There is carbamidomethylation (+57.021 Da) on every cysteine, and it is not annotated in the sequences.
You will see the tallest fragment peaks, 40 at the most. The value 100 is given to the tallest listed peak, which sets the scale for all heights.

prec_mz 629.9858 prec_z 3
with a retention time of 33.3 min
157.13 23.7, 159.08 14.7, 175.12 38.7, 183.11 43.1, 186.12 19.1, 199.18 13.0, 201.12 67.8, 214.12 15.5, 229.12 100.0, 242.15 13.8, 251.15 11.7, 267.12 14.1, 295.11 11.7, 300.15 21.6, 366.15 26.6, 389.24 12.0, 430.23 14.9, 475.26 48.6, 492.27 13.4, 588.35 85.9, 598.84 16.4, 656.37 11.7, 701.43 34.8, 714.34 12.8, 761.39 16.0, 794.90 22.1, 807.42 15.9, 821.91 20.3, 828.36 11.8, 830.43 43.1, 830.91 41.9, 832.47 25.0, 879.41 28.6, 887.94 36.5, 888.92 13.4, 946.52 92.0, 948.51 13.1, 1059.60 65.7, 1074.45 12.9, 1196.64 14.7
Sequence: LDAYDNHLNMILSNVR (prob. 0.99)
Mods: none | Error: +2.5 ppm | Matched intensity: 68% | Order taken from the database: Y4-N6, S13-V15
Peak assignments:
y1 175.12
int(NV-CO) 186.12
a2 201.12
int(NV) 214.12
b2 229.12
int(HL) 251.15
b3 300.15
y4 475.26
y5 588.35
y10++ 598.84
y6 701.43
y13++ 794.90
y14-NH3++ 821.91
y14++ 830.43
y7 832.47
y15-NH3++ 879.41
y15++ 887.94
y8 946.52
y9 1059.60

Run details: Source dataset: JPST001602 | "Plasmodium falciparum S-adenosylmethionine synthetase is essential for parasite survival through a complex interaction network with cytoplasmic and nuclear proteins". The sample: organism: Plasmodium falciparum; strain: NF54; extract: streptavidin pull-down of biotinylated proteins; method: nanoLC-MS/MS Orbitrap Exploris 480 DDA positive mode. enzyme=trypsin. Fragmentation by HCD.